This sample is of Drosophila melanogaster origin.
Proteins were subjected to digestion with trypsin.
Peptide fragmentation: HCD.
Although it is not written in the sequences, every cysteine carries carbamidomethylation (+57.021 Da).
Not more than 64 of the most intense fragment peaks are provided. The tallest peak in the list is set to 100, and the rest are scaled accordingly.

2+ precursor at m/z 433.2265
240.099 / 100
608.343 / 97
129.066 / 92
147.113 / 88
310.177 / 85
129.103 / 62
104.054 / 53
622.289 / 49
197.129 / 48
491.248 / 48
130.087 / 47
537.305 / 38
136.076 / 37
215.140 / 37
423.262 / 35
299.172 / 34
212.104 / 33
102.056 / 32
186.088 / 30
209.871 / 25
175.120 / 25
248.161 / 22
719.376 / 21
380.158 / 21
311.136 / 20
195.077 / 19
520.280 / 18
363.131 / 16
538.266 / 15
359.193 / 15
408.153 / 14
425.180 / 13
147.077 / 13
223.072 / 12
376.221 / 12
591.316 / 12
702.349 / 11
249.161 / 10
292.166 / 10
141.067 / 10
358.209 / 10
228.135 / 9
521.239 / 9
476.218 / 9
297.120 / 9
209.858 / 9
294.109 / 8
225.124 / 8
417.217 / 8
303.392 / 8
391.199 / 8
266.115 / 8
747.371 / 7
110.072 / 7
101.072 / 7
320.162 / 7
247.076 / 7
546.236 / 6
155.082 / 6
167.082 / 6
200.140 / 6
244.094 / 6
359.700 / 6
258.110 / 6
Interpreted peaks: y1 +K = 147.113; y2 +Y = 310.177; y3 +L = 423.262; y4 +N = 537.305; y5 +A = 608.343; b2 +EQ = 258.110; y1-H2O = 129.103; y1-NH3 = 130.087; y2-H2O = 292.166; y4-NH3 = 520.280; y5-NH3 = 591.316; y6-NH3 = 719.376; b2-H2O = 240.099; b3-H2O = 311.136; b4-H2O = 425.180; b5-H2O = 538.266; a1 = 102.056; int. AN = 186.088; int. NL-CO = 200.140; int. NL = 228.135; int. ANL = 299.172; int. NLY = 391.199; imm Q = 101.072; imm Y = 136.076
Leading candidate: EQANLYK
Est. probability: 0.99
Molecular formula: C38H60N10O13; Monoisotopic mass: 864.4341 Da; Precursor error: +5.0 ppm; Backbone bonds with an ion: 5 of 6; Source protein: 2-oxoglutarate dehydrogenase, mitochondrial (Ogdh1, A8JNU6); Position in protein: 935-941; Taxon: Drosophila melanogaster; Measured neutral mass: 864.438 Da; Residues the ladder does not order: E1-Q2